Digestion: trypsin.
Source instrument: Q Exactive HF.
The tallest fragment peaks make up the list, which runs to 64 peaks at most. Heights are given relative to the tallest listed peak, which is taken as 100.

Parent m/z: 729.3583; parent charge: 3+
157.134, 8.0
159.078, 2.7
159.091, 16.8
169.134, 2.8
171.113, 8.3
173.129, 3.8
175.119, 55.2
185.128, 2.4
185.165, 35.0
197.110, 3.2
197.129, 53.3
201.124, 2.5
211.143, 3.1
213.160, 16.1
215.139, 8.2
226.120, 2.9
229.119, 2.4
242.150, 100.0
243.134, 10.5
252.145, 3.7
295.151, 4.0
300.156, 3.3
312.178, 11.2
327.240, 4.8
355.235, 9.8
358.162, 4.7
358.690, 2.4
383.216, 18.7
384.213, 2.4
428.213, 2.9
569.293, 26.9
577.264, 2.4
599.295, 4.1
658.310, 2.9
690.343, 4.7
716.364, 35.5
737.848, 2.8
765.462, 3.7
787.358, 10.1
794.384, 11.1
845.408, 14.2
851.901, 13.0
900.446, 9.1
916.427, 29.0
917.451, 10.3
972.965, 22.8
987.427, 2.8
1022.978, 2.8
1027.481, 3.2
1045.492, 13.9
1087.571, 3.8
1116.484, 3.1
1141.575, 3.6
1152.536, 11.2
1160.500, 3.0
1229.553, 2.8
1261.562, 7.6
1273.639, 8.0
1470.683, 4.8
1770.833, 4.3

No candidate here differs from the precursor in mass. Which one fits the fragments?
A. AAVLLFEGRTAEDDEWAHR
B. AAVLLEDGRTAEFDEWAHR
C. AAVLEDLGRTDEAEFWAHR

C; AAVLEDLGRTDEAEFWAHR.

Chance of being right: 0.99
Peaks accounted for: 159.091 immonium W | 171.113 AV internal | 175.119 y1 | 185.165 VL-CO internal | 201.124 DL-CO internal | 213.160 VL internal | 215.139 LE-CO internal | 229.119 DL internal | 242.150 b3 | 243.134 LE internal | 295.151 y2-NH3 | 312.178 y2 | 327.240 a4 | 355.235 b4 | 358.162 LED internal | 358.690 y5++ | 383.216 y3 | 569.293 y4 | 599.295 b6 | 716.364 y5 | 737.848 y12++ | 794.384 y13++ | 845.408 y6 | 851.901 y14++ | 916.427 y7 | 972.965 y16++ | 1027.481 y8-H2O | 1045.492 y8 | 1141.575 b11 | 1160.500 y9 | 1261.562 y10 | 1470.683 b14